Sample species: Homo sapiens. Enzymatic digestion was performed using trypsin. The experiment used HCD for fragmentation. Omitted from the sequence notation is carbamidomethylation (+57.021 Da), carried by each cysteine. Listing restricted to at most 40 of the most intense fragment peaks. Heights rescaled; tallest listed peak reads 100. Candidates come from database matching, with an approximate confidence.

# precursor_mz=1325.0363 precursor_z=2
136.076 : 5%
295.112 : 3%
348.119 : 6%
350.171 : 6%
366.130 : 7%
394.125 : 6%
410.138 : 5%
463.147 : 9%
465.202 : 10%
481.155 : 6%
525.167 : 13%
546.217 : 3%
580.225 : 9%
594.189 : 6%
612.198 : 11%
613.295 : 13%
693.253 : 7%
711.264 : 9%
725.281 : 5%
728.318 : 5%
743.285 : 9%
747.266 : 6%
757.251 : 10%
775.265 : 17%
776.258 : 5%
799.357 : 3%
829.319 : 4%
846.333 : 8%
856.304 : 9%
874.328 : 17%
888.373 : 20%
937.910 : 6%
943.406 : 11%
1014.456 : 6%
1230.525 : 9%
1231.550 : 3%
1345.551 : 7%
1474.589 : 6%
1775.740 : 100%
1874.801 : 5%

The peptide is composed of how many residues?
24 residues.

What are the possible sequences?
MYDDSYVPGFEDSEAGSADSYTSR, near certain, 99%

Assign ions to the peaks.
613.295 -> y5, 728.318 -> y6, 799.357 -> y7, 943.406 -> y9, 1014.456 -> y10, 1230.525 -> y12, 1345.551 -> y13, 1474.589 -> y14, 1775.740 -> y17, 888.373 -> y17^2, 1874.801 -> y18, 937.910 -> y18^2, 295.112 -> b2, 410.138 -> b3, 525.167 -> b4, 612.198 -> b5, 775.265 -> b6, 874.328 -> b7, 594.189 -> b5-H2O, 757.251 -> b6-H2O, 747.266 -> a6, 846.333 -> a7, 348.119 -> internal-DSY-H2O, 350.171 -> internal-SYV, 366.130 -> internal-DSY, 394.125 -> internal-YDD, 465.202 -> internal-DSYV, 481.155 -> internal-YDDS, 546.217 -> internal-PGFED, 136.076 -> imm. Y

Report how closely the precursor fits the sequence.
By calculation the m/z is 1325.0321, which means an error of +3.2 ppm.